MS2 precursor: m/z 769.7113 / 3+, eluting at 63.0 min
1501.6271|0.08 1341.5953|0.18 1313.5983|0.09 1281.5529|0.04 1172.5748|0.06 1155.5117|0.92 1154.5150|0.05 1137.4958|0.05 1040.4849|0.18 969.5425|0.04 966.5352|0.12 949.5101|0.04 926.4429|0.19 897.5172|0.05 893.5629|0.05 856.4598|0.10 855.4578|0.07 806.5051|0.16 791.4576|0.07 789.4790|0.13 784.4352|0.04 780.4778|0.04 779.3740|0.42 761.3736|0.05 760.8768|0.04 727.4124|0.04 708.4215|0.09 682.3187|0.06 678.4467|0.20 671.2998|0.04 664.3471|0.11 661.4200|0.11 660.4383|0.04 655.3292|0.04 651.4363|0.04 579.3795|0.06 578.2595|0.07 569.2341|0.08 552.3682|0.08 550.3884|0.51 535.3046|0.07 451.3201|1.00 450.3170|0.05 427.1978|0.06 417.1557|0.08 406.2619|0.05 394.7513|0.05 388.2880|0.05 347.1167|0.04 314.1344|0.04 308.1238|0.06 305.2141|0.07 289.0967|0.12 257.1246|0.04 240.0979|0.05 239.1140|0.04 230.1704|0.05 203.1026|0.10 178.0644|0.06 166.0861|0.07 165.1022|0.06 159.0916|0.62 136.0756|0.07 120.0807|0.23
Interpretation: [TMTpro]-TEEDFNDWC[Carbamidomethyl]QQVK[TMTpro]
Est. probability: 0.99
Lower-ranked matches: n/a
Mods: a TMTpro tag on the N-terminus, carbamidomethylation on C9 and a TMTpro tag on K13
Chemical formula: C88[13C]14H153N21[15N]4O33S
Calculated mass: 2306.1134 Da
Mass error: -0.6 ppm
Intensity explained: 74%
Bonds covered: 12 of 12
Protein: Cysteine protease ATG4B (Atg4b, Q8BGE6)
Residues: 325-337
Protein's organism: Mus musculus
Neutral mass: 2306.112 Da
Fragment ions:
451.32,y1
550.39,y2
678.45,y3
806.51,y4
966.54,y5
406.26,b1
535.30,b2
664.35,b3
779.37,b4
926.44,b5
1040.48,b6
1155.51,b7
1341.60,b8
1501.63,b9
660.44,y3-18
661.42,y3-17
789.48,y4-17
949.51,y5-17
1137.50,b7-18
1313.60,a8
257.12,int. QQ
289.10,int. C[Carbamidomethyl]Q
347.12,int. WC[Carbamidomethyl]
417.16,int. C[Carbamidomethyl]QQ
120.08,imm F
159.09,imm W
305.21,cleaved tag

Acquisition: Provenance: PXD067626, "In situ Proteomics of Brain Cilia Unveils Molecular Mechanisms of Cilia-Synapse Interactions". The sample was sourced from Mus musculus. Streptavidin bead enrichment of biotinylated proteins, on-bead trypsin digestion, TMTpro labelling, pooling, high-pH reversed-phase fractionation (6 or 12 fractions); nanoLC on Accucore C18 with FAIMS on Orbitrap Exploris 480 or Ascend, HCD MS2. Enzymatic digestion was performed using trypsin. Fragmented by HCD.